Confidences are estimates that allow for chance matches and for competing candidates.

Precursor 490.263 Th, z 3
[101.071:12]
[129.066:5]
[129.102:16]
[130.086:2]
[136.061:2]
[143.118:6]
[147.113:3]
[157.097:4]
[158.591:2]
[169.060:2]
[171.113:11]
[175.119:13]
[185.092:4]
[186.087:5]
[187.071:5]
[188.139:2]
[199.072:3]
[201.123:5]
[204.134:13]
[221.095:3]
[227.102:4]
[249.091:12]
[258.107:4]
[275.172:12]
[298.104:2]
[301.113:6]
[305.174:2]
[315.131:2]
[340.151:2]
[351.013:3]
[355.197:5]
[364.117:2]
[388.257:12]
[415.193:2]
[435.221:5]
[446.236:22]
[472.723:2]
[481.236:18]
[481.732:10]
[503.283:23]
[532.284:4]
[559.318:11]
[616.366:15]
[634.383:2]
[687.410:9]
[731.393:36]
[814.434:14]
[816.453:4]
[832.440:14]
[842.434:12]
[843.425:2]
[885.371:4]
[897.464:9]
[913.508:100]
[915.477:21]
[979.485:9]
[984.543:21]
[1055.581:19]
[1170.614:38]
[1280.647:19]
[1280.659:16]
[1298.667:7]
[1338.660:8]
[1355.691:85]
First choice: LGQDAAPEKLGVDR
Confidence: 99%
Alternative assignments: none found
Explained intensity: 58%; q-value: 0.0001; Species: Escherichia coli; Observed mass: 1467.767 Da
Annotation:
[101.071:12] immonium Q
[129.066:5] ?
[129.102:16] internal-GV-28
[130.086:2] ?
[136.061:2] ?
[143.118:6] a2
[147.113:3] ?
[157.097:4] internal-GV
[158.591:2] ?
[169.060:2] ?
[171.113:11] b2
[175.119:13] y1
[185.092:4] ?
[186.087:5] internal-GQ
[187.071:5] internal-DA
[188.139:2] ?
[199.072:3] ?
[201.123:5] ?
[204.134:13] ?
[221.095:3] ?
[227.102:4] internal-PE
[249.091:12] ?
[258.107:4] internal-DAA
[275.172:12] ?
[298.104:2] ?
[301.113:6] internal-GQD
[305.174:2] ?
[315.131:2] internal-QDA
[340.151:2] ?
[351.013:3] ?
[355.197:5] internal-PEK
[364.117:2] ?
[388.257:12] ?
[415.193:2] ?
[435.221:5] ?
[446.236:22] y4
[472.723:2] ?
[481.236:18] ?
[481.732:10] ?
[503.283:23] ?
[532.284:4] ?
[559.318:11] y5
[616.366:15] ?
[634.383:2] ?
[687.410:9] y6
[731.393:36] ?
[814.434:14] ?
[816.453:4] y7
[832.440:14] ?
[842.434:12] ?
[843.425:2] ?
[885.371:4] ?
[897.464:9] ?
[913.508:100] y8
[915.477:21] ?
[979.485:9] ?
[984.543:21] y9
[1055.581:19] y10
[1170.614:38] y11
[1280.647:19] ?
[1280.659:16] y12-18
[1298.667:7] y12
[1338.660:8] y13-17
[1355.691:85] y13

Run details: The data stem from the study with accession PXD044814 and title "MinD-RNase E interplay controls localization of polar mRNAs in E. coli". This sample is of Escherichia coli origin. Minicells purified and lysed; anti-GFP pull-down of MS2-GFP-bound mRNA-protein complexes; on-bead trypsin digestion, C18 stage tips; nano-UPLC (Easy-nLC1000) 240-min gradient on Q Exactive Plus, HCD; MaxQuant/Perseus analysis. Sample details: strain: chi1488 (minicell-producing); material: minicells (cell poles); extract: anti-GFP pull-down of MS2-GFP-bound RNA, on-bead tryptic digest. The digest was prepared with trypsin. Data were collected on Q Exactive Plus. Peaks come from MaxQuant's processed lists, in which most multiply charged fragments are given as 1+.